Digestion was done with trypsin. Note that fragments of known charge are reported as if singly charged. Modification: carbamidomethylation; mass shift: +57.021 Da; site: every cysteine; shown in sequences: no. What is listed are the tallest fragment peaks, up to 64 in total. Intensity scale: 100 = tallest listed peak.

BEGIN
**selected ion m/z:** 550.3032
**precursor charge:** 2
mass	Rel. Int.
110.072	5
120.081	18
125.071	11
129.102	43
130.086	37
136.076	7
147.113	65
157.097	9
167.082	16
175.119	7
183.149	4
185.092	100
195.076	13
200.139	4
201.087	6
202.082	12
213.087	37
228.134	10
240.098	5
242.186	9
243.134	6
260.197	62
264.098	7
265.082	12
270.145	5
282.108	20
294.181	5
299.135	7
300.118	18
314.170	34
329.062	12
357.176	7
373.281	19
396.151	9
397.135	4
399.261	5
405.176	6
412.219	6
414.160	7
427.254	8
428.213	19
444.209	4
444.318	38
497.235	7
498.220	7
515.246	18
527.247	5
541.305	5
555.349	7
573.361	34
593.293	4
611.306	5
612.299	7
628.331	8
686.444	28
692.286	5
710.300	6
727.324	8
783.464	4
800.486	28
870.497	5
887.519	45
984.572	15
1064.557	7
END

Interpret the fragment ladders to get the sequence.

From precursor m/z 550.3032 and charge 2+, the neutral mass comes to 1098.592 Da.

y ladder from the C-terminus, baseline water + proton = 19.018:
y1 147.113: +128.095 = K
y2 260.197: +113.084 = L/I
y3 373.281: +113.084 = L/I
y4 444.318: +71.037 = A
y5 573.361: +129.043 = E
y6 686.444: +113.083 = L/I
y7 800.486: +114.042 = N
y8 887.519: +87.033 = S
y9 984.572: +97.053 = P
Intact peptide (MH+) less the final y ion: 115.03 = D

With a proton (1.007) as the starting point, the b ladder from the N-terminus reads:
b2 213.087: +212.080 = possibly D + P
b3 300.118: +87.031 = S
b4 414.160: +114.042 = N
b5 527.247: +113.087 = L/I
b7 727.324: +200.077 = possibly A + E
Between the last b ion and the whole peptide (MH+ - H2O): 354.26 = residues not identified by this step

We match the spectrum to DPSNLEAILK, calculated mass 1098.592 Da. The steps do not tell L from I, so the letters chosen there are not shown by the ladders.

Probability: 0.99
Peak identities: y1-H2O 129.102; y1-NH3 130.086; y1 147.113; a2 185.092; b2-H2O 195.076; int NL-CO 200.139; int EA 201.087; int SN 202.082; b2 213.087; int NL 228.134; y2-H2O 242.186; int LE 243.134; y2 260.197; b3-H2O 282.108; int PSN 299.135; b3 300.118; int LEA 314.170; int NLE 357.176; y3 373.281; b4-H2O 396.151; b4-NH3 397.135; int PSNL 412.219; b4 414.160; int LEAI 427.254; int NLEA 428.213; int SNLE 444.209; y4 444.318; b5 527.247; y5-H2O 555.349; y5 573.361; int PSNLEA 612.299; y6 686.444; b7-NH3 710.300; b7 727.324; y7-NH3 783.464; y7 800.486; y8-NH3 870.497; y8 887.519; y9 984.572